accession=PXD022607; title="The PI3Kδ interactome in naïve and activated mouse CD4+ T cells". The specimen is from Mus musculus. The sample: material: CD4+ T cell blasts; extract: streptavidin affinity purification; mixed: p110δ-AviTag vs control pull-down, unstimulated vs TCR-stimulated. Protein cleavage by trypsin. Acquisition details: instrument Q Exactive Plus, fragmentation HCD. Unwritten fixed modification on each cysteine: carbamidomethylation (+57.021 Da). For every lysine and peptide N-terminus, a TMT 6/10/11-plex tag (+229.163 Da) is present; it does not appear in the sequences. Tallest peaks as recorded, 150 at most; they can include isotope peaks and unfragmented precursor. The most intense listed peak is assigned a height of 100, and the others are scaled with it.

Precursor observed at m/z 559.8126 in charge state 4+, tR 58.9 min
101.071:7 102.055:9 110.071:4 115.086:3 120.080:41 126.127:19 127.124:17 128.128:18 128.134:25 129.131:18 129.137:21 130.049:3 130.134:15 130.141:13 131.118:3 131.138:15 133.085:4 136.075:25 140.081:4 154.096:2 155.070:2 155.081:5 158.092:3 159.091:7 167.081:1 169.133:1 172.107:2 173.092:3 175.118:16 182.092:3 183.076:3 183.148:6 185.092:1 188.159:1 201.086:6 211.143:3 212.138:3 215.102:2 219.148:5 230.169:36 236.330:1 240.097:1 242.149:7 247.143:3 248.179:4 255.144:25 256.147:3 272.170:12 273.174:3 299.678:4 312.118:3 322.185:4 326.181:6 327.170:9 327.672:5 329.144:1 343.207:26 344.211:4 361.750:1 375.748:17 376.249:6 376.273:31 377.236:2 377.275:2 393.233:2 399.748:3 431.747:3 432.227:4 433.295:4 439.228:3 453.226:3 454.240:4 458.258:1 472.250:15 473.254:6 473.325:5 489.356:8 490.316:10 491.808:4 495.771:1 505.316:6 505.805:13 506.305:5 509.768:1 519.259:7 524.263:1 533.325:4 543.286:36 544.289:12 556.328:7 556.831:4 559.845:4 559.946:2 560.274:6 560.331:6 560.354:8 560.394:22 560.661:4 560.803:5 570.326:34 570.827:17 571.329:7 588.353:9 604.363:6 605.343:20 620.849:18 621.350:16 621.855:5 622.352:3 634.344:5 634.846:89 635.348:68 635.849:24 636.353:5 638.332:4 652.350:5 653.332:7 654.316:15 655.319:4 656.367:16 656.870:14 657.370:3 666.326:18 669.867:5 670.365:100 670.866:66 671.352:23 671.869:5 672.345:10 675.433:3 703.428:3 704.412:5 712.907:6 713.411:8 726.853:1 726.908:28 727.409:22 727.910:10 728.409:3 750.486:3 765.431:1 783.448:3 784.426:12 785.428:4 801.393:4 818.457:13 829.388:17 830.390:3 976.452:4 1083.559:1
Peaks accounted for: 175.118 is y1 +R, 272.170 is y2 +P, 343.207 is y3 +A, 172.107 is y3(2+), 472.250 is y4 +E, 543.286 is y5 +A, 784.426 is y7 +LQ, 393.233 is b1 +Y, 750.486 is b2 +K, 375.748 is b2(2+), 505.805 is b4(2+) +PY, 570.326 is b5(2+) +E, 634.846 is b6(2+) +E, 670.365 is b7(2+) +A, 726.908 is b8(2+) +L, 783.448 is b9(2+) +L, 158.092 is y1-17, 255.144 is y2-17, 326.181 is y3-17, 454.240 is y4-18, 653.332 is y6-18, 654.316 is y6-17, 327.170 is y6-18(2+), 173.092 is internal EA-28, 183.076 is internal EA-18, 201.086 is internal EA, 242.149 is internal LQ, 329.144 is internal QAE, 101.071 is immonium Q, 102.055 is immonium E, 136.075 is immonium Y, 230.169 is whole tag, 126.127 is reporter ion, 127.124 is reporter ion, 128.128 is reporter ion, 128.134 is reporter ion, 129.131 is reporter ion, 129.137 is reporter ion, 130.134 is reporter ion, 130.141 is reporter ion, 131.138 is reporter ion, 256.147 is y2-17 isotope, 273.174 is y2 isotope, 327.672 is y6-18(2+) isotope, 344.211 is y3 isotope, 376.249 is b2(2+) isotope, 473.254 is y4 isotope, 506.305 is b4(2+) isotope, 544.289 is y5 isotope, 570.827 is b5(2+) isotope, 571.329 is b5(2+) 2nd isotope, 635.348 is b6(2+) isotope, 635.849 is b6(2+) 2nd isotope, 636.353 is b6(2+) 3rd isotope, 655.319 is y6-17 isotope, 670.866 is b7(2+) isotope, 727.409 is b8(2+) isotope, 727.910 is b8(2+) 2nd isotope, 728.409 is b8(2+) 3rd isotope, 785.428 is y7 isotope
Sequences that fit:
1) YKPYEEALLQAEAPR [99%]
Mods: only the fixed ones
Molecular formula: C97[13C]8H164N22[15N]2O29
Monoisotopic mass: 2235.2305 Da
Share of listed intensity explained: 65%
Bonds covered: 13 of 14
Precursor neutral mass: 2235.221 Da
Order not fixed by the main ion series: P3-Y4